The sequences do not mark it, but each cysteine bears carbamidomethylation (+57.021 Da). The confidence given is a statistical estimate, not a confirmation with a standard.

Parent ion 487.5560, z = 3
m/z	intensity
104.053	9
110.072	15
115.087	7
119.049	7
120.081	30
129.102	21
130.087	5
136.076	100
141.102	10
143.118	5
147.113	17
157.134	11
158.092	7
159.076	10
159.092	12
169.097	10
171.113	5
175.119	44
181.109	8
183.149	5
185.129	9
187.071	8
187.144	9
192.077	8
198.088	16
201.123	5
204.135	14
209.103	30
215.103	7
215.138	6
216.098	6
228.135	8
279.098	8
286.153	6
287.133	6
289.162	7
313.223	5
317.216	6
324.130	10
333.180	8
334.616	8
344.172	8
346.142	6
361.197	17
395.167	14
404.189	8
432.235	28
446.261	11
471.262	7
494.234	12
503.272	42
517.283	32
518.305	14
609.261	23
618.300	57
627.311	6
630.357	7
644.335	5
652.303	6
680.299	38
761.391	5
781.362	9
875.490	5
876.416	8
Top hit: AHDAVDAYDAAWR (secure, 99%)
Elemental formula: C64H89N19O21
Monoisotopic mass: 1459.6480 Da
Mass error: -1.3 ppm
Cleavages seen: 11 of 12
Ion assignments: 110.072 is imm(H), 136.076 is imm(Y), 143.118 is internal-AV-CO, 158.092 is y1-NH3, 159.076 is internal-DA-CO, 159.092 is imm(W), 171.113 is internal-AV, 175.119 is y1, 181.109 is a2, 187.071 is internal-DA, 198.088 is b4^2, 209.103 is b2, 215.103 is internal-VD, 279.098 is internal-YD, 324.130 is b3, 344.172 is y2-NH3, 361.197 is y2, 395.167 is b4, 432.235 is y3, 494.234 is b5, 503.272 is y4, 609.261 is b6, 618.300 is y5, 652.303 is a7, 680.299 is b7, 781.362 is y6

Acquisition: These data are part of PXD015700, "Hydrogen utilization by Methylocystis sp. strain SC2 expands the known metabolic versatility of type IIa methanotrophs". The sample was obtained from Methylocystis hydrogenophila. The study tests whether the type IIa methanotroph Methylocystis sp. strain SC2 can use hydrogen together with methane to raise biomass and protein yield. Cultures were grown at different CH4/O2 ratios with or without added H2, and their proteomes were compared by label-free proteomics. Cell pellets lysed by sonication in 2% sodium deoxycholate with TCEP at 95 °C, alkylated with iodoacetamide, digested with LysC and trypsin, SDC removed with TFA, C18 desalted; label-free LC-MS/MS on Q Exactive. Sample conditions: strain: SC2; material: cells. Cleaved with trypsin. MS instrument: Q Exactive.